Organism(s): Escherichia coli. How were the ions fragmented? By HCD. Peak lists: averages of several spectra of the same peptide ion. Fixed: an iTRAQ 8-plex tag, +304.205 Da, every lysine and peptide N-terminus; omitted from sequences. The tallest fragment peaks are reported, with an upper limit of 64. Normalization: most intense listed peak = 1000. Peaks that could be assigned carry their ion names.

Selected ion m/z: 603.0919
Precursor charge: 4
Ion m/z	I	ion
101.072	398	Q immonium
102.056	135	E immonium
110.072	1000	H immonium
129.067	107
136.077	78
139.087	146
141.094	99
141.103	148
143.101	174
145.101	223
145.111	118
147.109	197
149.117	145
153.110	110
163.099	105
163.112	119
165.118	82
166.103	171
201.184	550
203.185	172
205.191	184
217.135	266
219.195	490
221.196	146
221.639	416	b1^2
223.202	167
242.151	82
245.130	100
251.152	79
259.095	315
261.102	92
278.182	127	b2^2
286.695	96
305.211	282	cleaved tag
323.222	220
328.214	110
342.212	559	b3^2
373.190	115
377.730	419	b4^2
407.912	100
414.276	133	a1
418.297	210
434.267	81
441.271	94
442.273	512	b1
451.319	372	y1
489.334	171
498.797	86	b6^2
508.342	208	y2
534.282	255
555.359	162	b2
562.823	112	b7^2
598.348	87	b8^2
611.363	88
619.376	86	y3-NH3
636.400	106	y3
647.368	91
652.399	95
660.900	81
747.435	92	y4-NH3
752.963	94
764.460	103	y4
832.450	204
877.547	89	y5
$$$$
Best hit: HLQALEQAAEHLQQGK [very high]
Mods: only the fixed ones
Molecular formula: C91[13C]14H173N31[15N]2O31
Monoisotopic mass: 2408.3386 Da
Bonds covered: 12 of 15
Protein: tRNA modification GTPase MnmE (mnmE, P25522)